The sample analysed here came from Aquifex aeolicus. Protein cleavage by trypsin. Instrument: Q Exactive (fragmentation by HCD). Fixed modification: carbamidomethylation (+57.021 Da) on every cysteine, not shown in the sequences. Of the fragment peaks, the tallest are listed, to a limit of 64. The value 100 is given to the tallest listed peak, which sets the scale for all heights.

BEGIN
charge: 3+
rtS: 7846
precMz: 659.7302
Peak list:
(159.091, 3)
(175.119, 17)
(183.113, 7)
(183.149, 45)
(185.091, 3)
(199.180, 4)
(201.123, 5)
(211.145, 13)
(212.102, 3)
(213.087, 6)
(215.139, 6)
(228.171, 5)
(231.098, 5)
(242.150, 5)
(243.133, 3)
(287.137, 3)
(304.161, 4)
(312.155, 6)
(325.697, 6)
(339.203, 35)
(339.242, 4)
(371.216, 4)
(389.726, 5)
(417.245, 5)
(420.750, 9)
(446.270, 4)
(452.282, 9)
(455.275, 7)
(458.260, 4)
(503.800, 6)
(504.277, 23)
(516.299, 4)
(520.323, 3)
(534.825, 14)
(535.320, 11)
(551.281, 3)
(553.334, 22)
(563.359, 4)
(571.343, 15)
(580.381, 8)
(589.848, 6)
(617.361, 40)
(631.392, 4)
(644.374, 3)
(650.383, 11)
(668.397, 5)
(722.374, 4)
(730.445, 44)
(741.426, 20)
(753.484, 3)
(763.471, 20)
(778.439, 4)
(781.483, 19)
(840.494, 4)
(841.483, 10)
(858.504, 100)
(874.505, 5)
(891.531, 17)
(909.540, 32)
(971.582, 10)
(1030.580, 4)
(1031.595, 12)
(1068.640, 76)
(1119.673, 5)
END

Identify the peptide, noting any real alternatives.
ETVKLPIQPIQIISIER
Certainty: 99%

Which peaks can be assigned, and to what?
{"y1": 175.119, "internal TV-H2O": 183.113, "internal LP-CO": 183.149, "internal TV": 201.123, "internal LP": 211.145, "b2-H2O": 213.087, "internal IE-CO": 215.139, "internal VK": 228.171, "b2": 231.098, "internal IQ": 242.150, "internal IE": 243.133, "y2-NH3": 287.137, "y2": 304.161, "b3-H2O": 312.155, "b6-H2O^2": 325.697, "internal PIQ": 339.203, "internal KLP": 339.242, "y3": 417.245, "y7-H2O^2": 420.750, "b8-H2O^2": 446.270, "b8^2": 455.275, "b4": 458.260, "b9^2": 503.800, "y4": 504.277, "y9^2": 534.825, "b5-H2O": 553.334, "b5": 571.343, "y10-H2O^2": 589.848, "y5": 617.361, "b6-H2O": 650.383, "b6": 668.397, "y6": 730.445, "a7": 753.484, "b7-H2O": 763.471, "b7": 781.483, "y7-H2O": 840.494, "y7-NH3": 841.483, "y7": 858.504, "b8-H2O": 891.531, "b8": 909.540, "y8": 971.582, "y9": 1068.640, "b10": 1119.673}

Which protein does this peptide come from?
Uncharacterized protein aq_1525 (aq_1525, O67485), residues 18 to 34.

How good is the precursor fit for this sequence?
Referenced to the computed m/z of 659.7296, the error is +0.9 ppm.